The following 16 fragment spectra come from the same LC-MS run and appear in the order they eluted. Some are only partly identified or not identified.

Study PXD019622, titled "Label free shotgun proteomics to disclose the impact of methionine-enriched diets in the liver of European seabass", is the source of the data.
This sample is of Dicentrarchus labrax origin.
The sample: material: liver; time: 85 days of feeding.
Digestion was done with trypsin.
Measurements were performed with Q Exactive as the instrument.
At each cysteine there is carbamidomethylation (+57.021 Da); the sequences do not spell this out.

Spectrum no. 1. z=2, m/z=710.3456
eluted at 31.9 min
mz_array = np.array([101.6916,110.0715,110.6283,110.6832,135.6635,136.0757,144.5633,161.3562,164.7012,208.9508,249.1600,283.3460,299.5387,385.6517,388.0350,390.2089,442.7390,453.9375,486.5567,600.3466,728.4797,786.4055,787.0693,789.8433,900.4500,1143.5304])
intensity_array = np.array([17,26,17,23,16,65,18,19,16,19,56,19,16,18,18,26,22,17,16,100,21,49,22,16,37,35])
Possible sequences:
* YINENGEPIQSR | 90%
Monoisotopic mass: 1418.6790 Da; Bonds covered: 5 of 11; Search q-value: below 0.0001
Peak annotations: imm(Y) at 136.08, a2+ at 249.16, y3+ at 390.21, y5+ at 600.35, y7+ at 786.41, y8+ at 900.45, y10+ at 1143.53

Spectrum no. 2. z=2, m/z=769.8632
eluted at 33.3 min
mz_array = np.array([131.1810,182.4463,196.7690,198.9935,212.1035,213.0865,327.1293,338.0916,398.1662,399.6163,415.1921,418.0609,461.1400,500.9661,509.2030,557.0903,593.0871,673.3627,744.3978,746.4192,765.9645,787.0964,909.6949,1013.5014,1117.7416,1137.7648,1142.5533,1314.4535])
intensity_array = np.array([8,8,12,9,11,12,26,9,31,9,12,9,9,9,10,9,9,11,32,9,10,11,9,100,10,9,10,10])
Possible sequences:
* DPNAQPGDAGEQAIR | 90%
Monoisotopic mass: 1537.7121 Da; Bonds covered: 6 of 14; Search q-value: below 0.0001
Peak annotations: int. PN at 212.10, b2+ at 213.09, b3+ at 327.13, b4+ at 398.17, b5-NH3+ at 509.20, y6+ at 673.36, y7+ at 744.40, y10+ at 1013.50

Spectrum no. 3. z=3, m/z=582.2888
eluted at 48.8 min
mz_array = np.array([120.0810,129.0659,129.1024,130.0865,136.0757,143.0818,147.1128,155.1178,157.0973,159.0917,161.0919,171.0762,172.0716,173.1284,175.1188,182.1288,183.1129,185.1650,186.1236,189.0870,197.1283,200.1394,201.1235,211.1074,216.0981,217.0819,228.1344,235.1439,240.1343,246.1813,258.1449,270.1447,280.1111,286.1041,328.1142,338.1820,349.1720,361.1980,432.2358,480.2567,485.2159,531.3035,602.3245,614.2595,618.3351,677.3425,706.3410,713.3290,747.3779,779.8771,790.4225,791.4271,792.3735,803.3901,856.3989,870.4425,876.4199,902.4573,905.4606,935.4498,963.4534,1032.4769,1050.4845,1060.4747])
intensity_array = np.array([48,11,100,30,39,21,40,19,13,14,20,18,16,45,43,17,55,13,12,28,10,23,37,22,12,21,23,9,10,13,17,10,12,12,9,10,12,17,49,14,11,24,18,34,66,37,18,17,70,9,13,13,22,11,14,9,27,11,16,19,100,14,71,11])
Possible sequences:
* SHLM[Oxidation]EVQLNGGTISDK | 90%
Monoisotopic mass: 1743.8461 Da; Bonds covered: 7 of 15; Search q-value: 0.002
Peak annotations: y1-H2O+ at 129.10, y1-NH3+ at 130.09, y1+ at 147.11, b3+ at 338.18, y3+ at 349.17, b4+ at 485.22, b5+ at 614.26, y7+ at 677.34, b6+ at 713.33

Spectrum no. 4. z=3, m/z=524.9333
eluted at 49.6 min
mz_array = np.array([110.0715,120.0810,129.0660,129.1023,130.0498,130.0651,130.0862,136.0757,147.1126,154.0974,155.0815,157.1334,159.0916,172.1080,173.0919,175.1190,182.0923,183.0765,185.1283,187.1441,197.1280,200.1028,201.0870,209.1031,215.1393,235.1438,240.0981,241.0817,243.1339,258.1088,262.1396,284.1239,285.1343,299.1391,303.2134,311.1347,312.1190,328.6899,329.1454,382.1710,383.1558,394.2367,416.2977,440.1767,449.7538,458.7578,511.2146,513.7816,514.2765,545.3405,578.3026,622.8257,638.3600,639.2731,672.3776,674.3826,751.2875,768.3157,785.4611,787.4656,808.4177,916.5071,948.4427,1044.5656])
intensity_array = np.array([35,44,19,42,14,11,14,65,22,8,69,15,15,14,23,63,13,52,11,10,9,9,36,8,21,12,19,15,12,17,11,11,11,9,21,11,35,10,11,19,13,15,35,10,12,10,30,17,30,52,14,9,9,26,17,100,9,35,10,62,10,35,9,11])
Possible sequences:
* QAEAEQELEELKR | 99%
Monoisotopic mass: 1571.7791 Da; Bonds covered: 10 of 12; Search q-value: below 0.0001
Peak annotations: a2+ at 172.11, int. AE-CO at 173.09, y1+ at 175.12, b2-H2O+ at 182.09, b2-NH3+ at 183.08, b2+ at 200.10, int. AE at 201.09, int. EL-CO at 215.14, int. EQ-H2O at 240.10, int. EL at 243.13, int. EQ at 258.11, y2+ at 303.21, b3-H2O+ at 311.13, b3-NH3+ at 312.12, y5-H2O++ at 328.69, b3+ at 329.15, b4-H2O+ at 382.17, b4-NH3+ at 383.16, y6++ at 394.24, y3+ at 416.30, y7-H2O++ at 449.75, y7++ at 458.76, b5-H2O+ at 511.21, y8-H2O++ at 513.78, y8-NH3++ at 514.28, y4+ at 545.34, y9-H2O++ at 578.30, y10++ at 622.83, b6-H2O+ at 639.27, y5+ at 674.38, b7-H2O+ at 768.32, y6+ at 787.47, y7+ at 916.51, y8+ at 1044.57

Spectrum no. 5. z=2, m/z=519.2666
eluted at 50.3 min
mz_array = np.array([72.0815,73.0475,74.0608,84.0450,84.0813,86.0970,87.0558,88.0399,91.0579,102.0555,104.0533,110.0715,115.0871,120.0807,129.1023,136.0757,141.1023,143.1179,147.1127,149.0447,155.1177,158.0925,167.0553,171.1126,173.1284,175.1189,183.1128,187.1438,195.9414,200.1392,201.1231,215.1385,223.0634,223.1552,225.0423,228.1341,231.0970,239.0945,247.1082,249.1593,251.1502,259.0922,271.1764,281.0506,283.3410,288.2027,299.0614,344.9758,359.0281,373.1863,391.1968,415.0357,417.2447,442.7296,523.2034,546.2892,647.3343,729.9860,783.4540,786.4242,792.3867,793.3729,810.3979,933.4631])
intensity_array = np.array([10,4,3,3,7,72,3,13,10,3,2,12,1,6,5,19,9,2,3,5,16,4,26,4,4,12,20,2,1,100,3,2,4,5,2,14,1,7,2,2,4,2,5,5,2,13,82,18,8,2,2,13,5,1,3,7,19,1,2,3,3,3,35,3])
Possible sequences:
* NIYTEELR | 99%
Monoisotopic mass: 1036.5189 Da; Bonds covered: 6 of 7; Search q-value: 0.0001
Peak annotations: imm(T) at 74.06, imm(E-H2O) at 84.05, imm(L/I) at 86.10, a1+ at 87.06, imm(E) at 102.06, imm(Y) at 136.08, y1-NH3+ at 158.09, y1+ at 175.12, a2+ at 200.14, b2+ at 228.13, int. TE at 231.10, int. EE at 259.09, y2-NH3+ at 271.18, y2+ at 288.20, b3-H2O+ at 373.19, b3+ at 391.20, y3+ at 417.24, int. YTEE at 523.20, y4+ at 546.29, y5+ at 647.33, y6-H2O+ at 792.39, y6-NH3+ at 793.37, y6+ at 810.40

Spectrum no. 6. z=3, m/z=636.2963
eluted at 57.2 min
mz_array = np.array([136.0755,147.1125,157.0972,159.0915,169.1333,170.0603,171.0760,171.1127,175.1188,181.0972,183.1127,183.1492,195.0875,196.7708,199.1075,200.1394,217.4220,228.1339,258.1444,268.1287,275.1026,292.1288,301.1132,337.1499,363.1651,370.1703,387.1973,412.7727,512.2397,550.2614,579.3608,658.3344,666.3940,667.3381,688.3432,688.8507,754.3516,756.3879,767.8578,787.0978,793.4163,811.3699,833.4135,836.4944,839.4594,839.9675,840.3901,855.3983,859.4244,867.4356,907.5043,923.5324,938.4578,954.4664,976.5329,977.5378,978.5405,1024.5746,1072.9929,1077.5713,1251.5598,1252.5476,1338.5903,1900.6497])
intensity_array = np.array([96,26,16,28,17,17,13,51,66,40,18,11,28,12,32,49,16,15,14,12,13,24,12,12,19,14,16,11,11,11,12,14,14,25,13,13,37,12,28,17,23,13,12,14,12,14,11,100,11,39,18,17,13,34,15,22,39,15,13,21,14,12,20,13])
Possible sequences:
* TPSSPVSCHVTGFYPDR | 99%
Monoisotopic mass: 1905.8679 Da; Bonds covered: 11 of 16; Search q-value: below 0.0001
Peak annotations: imm(Y) at 136.08, a2+ at 171.11, y1+ at 175.12, b2-H2O+ at 181.10, b2+ at 199.11, a3+ at 258.14, b3-H2O+ at 268.13, y3-NH3+ at 370.17, y3+ at 387.20, y4+ at 550.26, y6+ at 754.35, y13++ at 767.86, y14++ at 811.37, y7+ at 855.40, y8+ at 954.47, y10+ at 1251.56, y11+ at 1338.59

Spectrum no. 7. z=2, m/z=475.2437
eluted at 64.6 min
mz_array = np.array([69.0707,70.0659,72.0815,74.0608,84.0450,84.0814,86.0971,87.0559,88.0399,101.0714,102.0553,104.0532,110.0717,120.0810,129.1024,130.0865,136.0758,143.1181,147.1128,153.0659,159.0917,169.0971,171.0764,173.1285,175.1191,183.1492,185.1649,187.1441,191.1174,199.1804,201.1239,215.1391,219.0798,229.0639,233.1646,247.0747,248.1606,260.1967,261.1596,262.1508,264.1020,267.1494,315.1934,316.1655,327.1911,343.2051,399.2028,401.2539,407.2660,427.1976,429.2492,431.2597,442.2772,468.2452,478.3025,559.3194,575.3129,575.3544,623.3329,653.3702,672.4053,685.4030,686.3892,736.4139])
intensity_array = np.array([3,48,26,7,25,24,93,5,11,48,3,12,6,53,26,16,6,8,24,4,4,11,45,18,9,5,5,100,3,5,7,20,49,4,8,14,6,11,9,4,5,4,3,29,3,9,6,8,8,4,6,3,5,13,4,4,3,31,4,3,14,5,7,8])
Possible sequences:
* DMQPAFIK | 99%
Monoisotopic mass: 948.4739 Da; Bonds covered: 6 of 7; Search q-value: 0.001
Peak annotations: imm(P) at 70.07, imm(Q-NH3) at 84.05, imm(K-NH3) at 84.08, imm(L/I) at 86.10, a1+ at 88.04, imm(Q) at 101.07, imm(M) at 104.05, imm(F) at 120.08, y1-H2O+ at 129.10, y1-NH3+ at 130.09, y1+ at 147.11, a2+ at 219.08, b2-H2O+ at 229.06, b2+ at 247.07, y2+ at 260.20, int. PAF at 316.17, y3+ at 407.27, int. PAFI at 429.25, y4+ at 478.30, y5+ at 575.35, y6-NH3+ at 686.39

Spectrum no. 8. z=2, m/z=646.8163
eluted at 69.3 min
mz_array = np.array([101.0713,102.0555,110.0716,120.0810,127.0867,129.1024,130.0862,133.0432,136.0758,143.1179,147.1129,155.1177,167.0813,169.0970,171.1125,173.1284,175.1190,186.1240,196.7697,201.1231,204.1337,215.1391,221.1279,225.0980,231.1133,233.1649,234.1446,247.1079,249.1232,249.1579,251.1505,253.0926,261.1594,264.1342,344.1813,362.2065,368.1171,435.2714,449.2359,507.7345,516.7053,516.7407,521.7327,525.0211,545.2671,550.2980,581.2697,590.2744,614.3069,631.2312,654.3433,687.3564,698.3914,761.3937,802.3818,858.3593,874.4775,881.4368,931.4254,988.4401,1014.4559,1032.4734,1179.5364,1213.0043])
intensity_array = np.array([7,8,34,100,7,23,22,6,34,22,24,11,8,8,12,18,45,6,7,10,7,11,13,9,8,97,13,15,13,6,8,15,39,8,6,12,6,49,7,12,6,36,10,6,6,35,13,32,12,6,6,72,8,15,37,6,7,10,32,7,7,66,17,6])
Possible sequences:
* IFTEDHDLFR | 99%
Monoisotopic mass: 1291.6197 Da; Bonds covered: 8 of 9; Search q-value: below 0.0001
Peak annotations: imm(E) at 102.06, imm(H) at 110.07, imm(F) at 120.08, y1+ at 175.12, int. FT-CO at 221.13, int. DH-CO at 225.10, int. FT-H2O at 231.11, a2+ at 233.16, int. FT at 249.12, int. DH at 253.09, b2+ at 261.16, y5++ at 344.18, b3+ at 362.21, int. DHD at 368.12, y3+ at 435.27, y8-H2O++ at 507.73, y8++ at 516.74, y4+ at 550.30, y9-H2O++ at 581.27, y9++ at 590.27, y5+ at 687.36, y6+ at 802.38, b7+ at 858.36, y7+ at 931.43, y8-H2O+ at 1014.46, y8+ at 1032.47, y9+ at 1179.54

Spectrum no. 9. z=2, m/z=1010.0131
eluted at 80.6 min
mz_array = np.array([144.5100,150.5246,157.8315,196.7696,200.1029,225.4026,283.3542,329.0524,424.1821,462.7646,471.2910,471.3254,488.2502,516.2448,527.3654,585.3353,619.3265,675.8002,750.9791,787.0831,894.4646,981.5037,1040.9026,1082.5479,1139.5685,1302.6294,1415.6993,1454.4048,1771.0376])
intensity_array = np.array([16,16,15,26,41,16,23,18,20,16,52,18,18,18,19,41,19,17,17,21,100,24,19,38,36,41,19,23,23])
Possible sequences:
* AQIAGYLYGTSPPDNPQVK | 99%
Monoisotopic mass: 2018.0109 Da; Bonds covered: 9 of 18; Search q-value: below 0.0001
Peak annotations: b2+ at 200.10, int. PPDN at 424.18, y4+ at 471.29, y5+ at 585.34, y8+ at 894.46, y9+ at 981.50, y10+ at 1082.55, y11+ at 1139.57, y12+ at 1302.63, y13+ at 1415.70

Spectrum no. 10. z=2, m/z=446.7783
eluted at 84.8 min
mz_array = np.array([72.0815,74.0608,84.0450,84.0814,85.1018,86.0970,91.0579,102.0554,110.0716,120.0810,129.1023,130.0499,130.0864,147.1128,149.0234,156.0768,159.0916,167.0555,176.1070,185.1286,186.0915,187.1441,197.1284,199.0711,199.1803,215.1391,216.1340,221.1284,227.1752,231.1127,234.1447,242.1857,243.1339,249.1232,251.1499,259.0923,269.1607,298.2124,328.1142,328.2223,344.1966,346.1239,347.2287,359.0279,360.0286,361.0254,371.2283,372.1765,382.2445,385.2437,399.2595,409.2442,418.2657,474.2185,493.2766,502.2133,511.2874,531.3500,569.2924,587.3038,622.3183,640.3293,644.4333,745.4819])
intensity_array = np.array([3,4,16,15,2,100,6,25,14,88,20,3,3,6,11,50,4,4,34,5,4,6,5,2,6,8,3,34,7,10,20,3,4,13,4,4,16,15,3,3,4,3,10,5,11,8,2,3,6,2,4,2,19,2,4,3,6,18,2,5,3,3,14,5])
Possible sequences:
* FTIIALSK | 99%
Monoisotopic mass: 891.5430 Da; Bonds covered: 7 of 7; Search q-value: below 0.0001
Peak annotations: imm(T) at 74.06, imm(K-NH3) at 84.08, imm(L/I) at 86.10, imm(F) at 120.08, y1-H2O+ at 129.10, y1-NH3+ at 130.09, y1+ at 147.11, int. IA at 185.13, int. TI-CO at 187.14, int. TI-H2O at 197.13, int. II-CO at 199.18, int. TI at 215.14, y2-H2O+ at 216.13, a2+ at 221.13, int. II at 227.18, b2-H2O+ at 231.11, y2+ at 234.14, b2+ at 249.12, int. IIA at 298.21, int. TII at 328.22, b3-H2O+ at 344.20, y3+ at 347.23, int. IALS at 385.24, int. TIIA at 399.26, y4+ at 418.27, y5+ at 531.35, y6+ at 644.43, y7+ at 745.48

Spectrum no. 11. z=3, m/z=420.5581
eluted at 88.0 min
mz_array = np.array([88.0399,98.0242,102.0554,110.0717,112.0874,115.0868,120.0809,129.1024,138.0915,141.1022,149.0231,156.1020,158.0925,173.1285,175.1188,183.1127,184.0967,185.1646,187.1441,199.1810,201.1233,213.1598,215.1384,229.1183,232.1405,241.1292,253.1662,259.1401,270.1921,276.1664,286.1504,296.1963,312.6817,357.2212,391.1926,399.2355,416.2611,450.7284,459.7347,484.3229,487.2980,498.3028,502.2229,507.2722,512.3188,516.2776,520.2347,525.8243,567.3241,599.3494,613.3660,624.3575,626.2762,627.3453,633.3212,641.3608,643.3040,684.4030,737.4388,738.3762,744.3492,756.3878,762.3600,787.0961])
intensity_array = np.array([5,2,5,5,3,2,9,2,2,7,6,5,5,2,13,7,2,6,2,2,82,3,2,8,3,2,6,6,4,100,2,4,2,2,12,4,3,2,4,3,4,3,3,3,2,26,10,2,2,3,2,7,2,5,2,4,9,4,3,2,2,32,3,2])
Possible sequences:
* DLIRELEDTR | 99%
Monoisotopic mass: 1258.6517 Da; Bonds covered: 8 of 9; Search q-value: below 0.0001
Peak annotations: a1+ at 88.04, imm(E) at 102.06, imm(R-NH3) at 112.09, y1-NH3+ at 158.09, y1+ at 175.12, a2+ at 201.12, b2+ at 229.12, y2-NH3+ at 259.14, int. IR at 270.19, y2+ at 276.17, int. RE at 286.15, y3+ at 391.19, int. IRE at 399.24, y7-H2O++ at 450.73, y7++ at 459.73, b4+ at 498.30, y4-H2O+ at 502.22, y8-H2O++ at 507.27, int. LIRE at 512.32, y8++ at 516.28, y4+ at 520.23, a5+ at 599.35, b5+ at 627.35, y5+ at 633.32, y6-H2O+ at 744.35, y6+ at 762.36

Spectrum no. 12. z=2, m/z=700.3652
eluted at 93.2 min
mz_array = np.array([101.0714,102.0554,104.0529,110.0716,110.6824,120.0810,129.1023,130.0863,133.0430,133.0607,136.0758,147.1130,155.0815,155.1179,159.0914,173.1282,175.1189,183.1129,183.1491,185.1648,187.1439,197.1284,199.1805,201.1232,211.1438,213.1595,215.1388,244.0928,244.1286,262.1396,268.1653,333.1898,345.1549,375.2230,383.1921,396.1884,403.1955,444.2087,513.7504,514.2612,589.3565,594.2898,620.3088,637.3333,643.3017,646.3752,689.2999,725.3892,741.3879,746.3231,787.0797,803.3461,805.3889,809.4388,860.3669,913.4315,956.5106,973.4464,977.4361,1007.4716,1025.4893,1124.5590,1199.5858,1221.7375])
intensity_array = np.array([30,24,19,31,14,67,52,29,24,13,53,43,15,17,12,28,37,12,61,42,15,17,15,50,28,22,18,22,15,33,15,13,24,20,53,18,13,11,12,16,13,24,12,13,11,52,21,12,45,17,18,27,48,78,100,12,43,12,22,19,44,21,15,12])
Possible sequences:
* LSDQFYGTLIDK | 90%
Monoisotopic mass: 1398.7031 Da; Bonds covered: 8 of 11
Peak annotations: imm(Q) at 101.07, imm(F) at 120.08, y1-H2O+ at 129.10, y1-NH3+ at 130.09, imm(Y) at 136.08, y1+ at 147.11, a2+ at 173.13, b2-H2O+ at 183.11, b2+ at 201.12, y2-H2O+ at 244.13, y2+ at 262.14, y3+ at 375.22, b4+ at 444.21, y5+ at 589.36, y6+ at 646.38, y7+ at 809.44, y8+ at 956.51, b9-H2O+ at 1007.47, b9+ at 1025.49, y10+ at 1199.59

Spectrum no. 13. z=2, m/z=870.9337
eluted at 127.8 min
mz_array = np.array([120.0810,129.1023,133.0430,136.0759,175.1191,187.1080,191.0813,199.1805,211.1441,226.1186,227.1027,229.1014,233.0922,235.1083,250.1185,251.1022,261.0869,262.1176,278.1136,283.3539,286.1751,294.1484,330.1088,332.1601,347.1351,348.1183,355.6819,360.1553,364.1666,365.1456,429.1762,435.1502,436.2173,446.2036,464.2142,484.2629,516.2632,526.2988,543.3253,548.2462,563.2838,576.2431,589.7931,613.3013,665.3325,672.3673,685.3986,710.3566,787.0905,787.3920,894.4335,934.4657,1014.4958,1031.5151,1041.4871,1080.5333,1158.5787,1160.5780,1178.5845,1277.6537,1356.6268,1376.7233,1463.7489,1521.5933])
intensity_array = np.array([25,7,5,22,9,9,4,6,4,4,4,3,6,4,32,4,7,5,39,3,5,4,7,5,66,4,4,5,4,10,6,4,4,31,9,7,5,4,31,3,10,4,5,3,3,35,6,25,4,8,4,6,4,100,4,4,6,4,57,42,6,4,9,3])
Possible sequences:
* NYSVVFPFDEPLASR | 99%
Monoisotopic mass: 1739.8519 Da; Bonds covered: 10 of 14; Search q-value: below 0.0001
Peak annotations: imm(F) at 120.08, imm(Y) at 136.08, y1+ at 175.12, int. SV at 187.11, int. PL at 211.14, int. EP at 227.10, int. YS-H2O at 233.09, a2+ at 250.12, int. YS at 251.10, b2-NH3+ at 261.09, b2+ at 278.11, int. SVV at 286.18, b3-H2O+ at 347.14, b3-NH3+ at 348.12, int. PFD at 360.16, b3+ at 365.15, a4+ at 436.22, b4-H2O+ at 446.20, b4+ at 464.21, y9++ at 516.26, y5-NH3+ at 526.30, y5+ at 543.33, b5+ at 563.28, y10++ at 589.79, y6+ at 672.37, b6+ at 710.36, y7+ at 787.39, y8+ at 934.47, y9-NH3+ at 1014.50, y9+ at 1031.52, y10-H2O+ at 1160.58, y10+ at 1178.58, y11+ at 1277.65, y12+ at 1376.72, y13+ at 1463.75

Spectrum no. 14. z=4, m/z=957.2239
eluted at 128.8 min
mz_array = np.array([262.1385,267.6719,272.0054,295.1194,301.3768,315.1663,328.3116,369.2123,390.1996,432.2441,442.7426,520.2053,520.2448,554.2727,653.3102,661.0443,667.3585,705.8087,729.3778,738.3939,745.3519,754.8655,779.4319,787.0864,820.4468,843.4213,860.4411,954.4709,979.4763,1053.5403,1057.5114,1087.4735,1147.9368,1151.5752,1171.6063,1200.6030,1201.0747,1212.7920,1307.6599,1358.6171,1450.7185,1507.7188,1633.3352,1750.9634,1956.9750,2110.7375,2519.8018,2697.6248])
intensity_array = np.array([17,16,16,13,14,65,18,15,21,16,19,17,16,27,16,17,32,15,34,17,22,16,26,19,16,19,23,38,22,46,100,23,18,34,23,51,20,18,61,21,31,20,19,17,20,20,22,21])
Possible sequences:
* HGYPVIATDVFPESCKEVQELGAQIVDNPAEVADK | 90%
Monoisotopic mass: 3824.8567 Da; Bonds covered: 11 of 34; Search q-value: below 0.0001
Peak annotations: y2+ at 262.14, y3-H2O+ at 315.17, y4+ at 432.24, b5+ at 554.27, b6+ at 667.36, y7+ at 729.38, b7+ at 738.39, y8+ at 843.42, b9+ at 954.47, b10+ at 1053.54, y10+ at 1057.51, b11+ at 1200.60

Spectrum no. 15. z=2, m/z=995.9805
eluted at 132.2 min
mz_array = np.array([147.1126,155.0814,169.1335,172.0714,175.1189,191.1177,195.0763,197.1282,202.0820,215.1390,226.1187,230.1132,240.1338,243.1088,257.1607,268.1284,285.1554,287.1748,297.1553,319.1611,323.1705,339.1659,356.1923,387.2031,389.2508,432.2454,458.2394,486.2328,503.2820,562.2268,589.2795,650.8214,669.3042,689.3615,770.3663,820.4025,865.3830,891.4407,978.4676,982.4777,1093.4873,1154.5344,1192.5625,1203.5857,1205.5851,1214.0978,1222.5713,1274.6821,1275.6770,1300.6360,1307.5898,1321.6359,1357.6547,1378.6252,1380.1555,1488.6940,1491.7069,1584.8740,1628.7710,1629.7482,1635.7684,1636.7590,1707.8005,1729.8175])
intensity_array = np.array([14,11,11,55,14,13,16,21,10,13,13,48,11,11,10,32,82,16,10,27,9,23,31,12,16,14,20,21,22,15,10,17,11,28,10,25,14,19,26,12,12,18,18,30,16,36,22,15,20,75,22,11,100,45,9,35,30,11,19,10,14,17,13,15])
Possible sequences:
* NGIAFMGPPSQAMWALGDK | 99%
Monoisotopic mass: 1989.9441 Da; Bonds covered: 14 of 18; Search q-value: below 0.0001
Peak annotations: y1+ at 147.11, int. GP at 155.08, b2+ at 172.07, a3+ at 257.16, b3-NH3+ at 268.13, b3+ at 285.16, y3+ at 319.16, b4-NH3+ at 339.17, b4+ at 356.19, y4+ at 432.25, b5-NH3+ at 486.23, y5+ at 503.28, y12++ at 650.82, y6+ at 689.36, b8-H2O+ at 770.37, y7+ at 820.40, y8+ at 891.44, b12-NH3+ at 1154.53, y11+ at 1203.59, y12+ at 1300.64, y13+ at 1357.65, y15+ at 1635.77, y15+ M+1 at 1636.76, b17+ at 1729.82

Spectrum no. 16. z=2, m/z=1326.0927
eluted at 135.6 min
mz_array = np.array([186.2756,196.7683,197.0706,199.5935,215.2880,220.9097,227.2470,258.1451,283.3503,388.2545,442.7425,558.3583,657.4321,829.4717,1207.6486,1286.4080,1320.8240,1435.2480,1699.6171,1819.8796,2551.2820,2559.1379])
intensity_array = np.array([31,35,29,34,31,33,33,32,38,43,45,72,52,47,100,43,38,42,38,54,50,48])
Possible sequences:
* LDEEDDDPDDGEVGCSFVVGLIQK | 60%
* another sequence or form | 40%
Peak annotations: y2-NH3+ at 258.15, y3+ at 388.25, y5+ at 558.36, y6+ at 657.43, y11+ at 1207.65, y17+ at 1819.88